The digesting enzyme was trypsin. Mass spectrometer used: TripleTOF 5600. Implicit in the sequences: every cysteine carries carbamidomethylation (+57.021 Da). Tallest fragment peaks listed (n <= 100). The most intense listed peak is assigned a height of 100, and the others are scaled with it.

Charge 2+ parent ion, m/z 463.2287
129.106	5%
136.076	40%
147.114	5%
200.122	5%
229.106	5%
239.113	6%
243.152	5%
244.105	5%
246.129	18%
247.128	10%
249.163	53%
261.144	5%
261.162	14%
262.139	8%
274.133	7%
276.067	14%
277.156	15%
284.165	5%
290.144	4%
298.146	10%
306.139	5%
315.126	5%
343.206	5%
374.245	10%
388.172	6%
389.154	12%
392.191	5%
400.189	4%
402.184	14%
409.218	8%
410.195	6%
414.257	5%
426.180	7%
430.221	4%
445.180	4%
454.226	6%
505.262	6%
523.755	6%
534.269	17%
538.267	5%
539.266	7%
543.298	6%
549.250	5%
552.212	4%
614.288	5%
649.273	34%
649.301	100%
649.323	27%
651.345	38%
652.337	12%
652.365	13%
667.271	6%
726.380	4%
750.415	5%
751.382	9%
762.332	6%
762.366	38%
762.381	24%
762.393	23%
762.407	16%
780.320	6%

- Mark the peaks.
  imm. Y 136.076 | y1 147.114 | a2 249.163 | b2 277.156 | y3 374.245 | precursor-18^2 454.226 | y4 534.269 | b4 552.212 | y5 649.301 | y6 762.381

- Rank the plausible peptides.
  YLDCINK
Conf.: 95%

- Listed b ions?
  b2 and b4.

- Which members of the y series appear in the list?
  y1, y3, y4, y5 and y6.